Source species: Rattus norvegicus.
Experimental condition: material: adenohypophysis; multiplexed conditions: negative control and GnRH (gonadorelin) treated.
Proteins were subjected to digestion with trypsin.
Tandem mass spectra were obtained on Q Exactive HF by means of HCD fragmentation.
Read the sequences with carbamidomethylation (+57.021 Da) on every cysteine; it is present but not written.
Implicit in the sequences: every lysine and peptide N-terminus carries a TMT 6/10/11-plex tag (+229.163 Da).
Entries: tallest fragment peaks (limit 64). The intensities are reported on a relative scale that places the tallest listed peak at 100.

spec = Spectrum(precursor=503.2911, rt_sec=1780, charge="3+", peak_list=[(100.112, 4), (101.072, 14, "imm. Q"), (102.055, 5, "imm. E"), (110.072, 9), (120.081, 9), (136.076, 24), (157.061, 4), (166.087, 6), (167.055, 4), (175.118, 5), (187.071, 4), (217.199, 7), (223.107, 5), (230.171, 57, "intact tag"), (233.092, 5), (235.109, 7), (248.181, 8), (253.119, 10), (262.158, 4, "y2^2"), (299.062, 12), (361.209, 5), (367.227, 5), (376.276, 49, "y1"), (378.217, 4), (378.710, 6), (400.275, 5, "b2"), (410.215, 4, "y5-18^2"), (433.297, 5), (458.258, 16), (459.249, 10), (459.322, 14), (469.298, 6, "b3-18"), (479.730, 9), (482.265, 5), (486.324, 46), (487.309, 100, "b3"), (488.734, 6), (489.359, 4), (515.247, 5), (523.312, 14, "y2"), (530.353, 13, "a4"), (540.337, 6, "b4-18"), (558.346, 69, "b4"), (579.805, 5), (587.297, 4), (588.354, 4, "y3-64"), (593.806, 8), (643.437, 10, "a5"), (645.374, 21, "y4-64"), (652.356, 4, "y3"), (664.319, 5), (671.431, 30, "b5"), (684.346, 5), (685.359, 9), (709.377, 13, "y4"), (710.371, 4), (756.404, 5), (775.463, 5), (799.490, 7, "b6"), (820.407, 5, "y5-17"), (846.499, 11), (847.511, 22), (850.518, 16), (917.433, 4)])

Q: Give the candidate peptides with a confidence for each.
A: GISALQGEM(ox)K (very strong)

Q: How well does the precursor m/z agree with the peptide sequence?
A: Using the theoretical m/z of 503.2900, one obtains an error of +2.2 ppm.

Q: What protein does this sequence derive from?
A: Conserved oligomeric Golgi complex subunit 1 (Cog1, A0A8I6AFV4), residues 328 to 337.

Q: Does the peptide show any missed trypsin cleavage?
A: None present.

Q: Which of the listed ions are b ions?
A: b2, b3, b4, b5 and b6.